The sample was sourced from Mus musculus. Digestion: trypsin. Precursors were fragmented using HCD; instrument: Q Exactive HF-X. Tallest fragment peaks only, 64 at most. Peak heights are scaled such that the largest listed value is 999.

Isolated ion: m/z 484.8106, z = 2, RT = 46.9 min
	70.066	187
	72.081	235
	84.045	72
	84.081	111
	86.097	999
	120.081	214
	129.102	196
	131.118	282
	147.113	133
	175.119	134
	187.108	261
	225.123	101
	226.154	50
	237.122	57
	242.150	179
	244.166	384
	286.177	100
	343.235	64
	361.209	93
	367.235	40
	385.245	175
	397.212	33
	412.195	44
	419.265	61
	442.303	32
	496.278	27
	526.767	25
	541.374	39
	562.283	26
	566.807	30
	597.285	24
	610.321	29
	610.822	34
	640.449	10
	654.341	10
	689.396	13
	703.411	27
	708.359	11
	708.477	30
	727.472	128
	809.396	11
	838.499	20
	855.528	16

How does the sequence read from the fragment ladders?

The precursor at m/z 484.8106, charge 2+, has a neutral mass of 967.607 Da.

From a start of water plus a proton (19.018), the y ions read from the C-terminal end:
y1 147.113: +128.095 = K
y2 244.166: +97.053 = P
y3 343.235: +99.069 = V
y4 442.303: +99.068 = V
y5 541.374: +99.071 = V
y ion 727.472: +186.098 = a gap that fits W, or S + V (order open)
y ion 855.528: +128.056 = Q
Subtracting the last y ion from MH+: 113.09 = L/I

So far the sequence reads LQ[186.098 Da]VVVPK, with masses in place of the unread parts. L = Leu or Ile.

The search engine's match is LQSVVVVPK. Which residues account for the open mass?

Gap 186.098 -> SV (186.100)
The peptide's calculated mass is 967.607 Da.

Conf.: almost certain
Fragment annotation:
Imm-P	70.066
Imm-V	72.081
Imm-Q-NH3	84.045
Imm-K-NH3	84.081
Imm-L/I	86.097
y1-H2O	129.102
y1	147.113
int(SV)	187.108
b2-NH3	225.123
y2-H2O	226.154
b2	242.150
y2	244.166
int(SVV)	286.177
y3	343.235
int(SVVV)	385.245
y8-H2O++	419.265
y4	442.303
y5	541.374
y7	727.472
y8-NH3	838.499
y8	855.528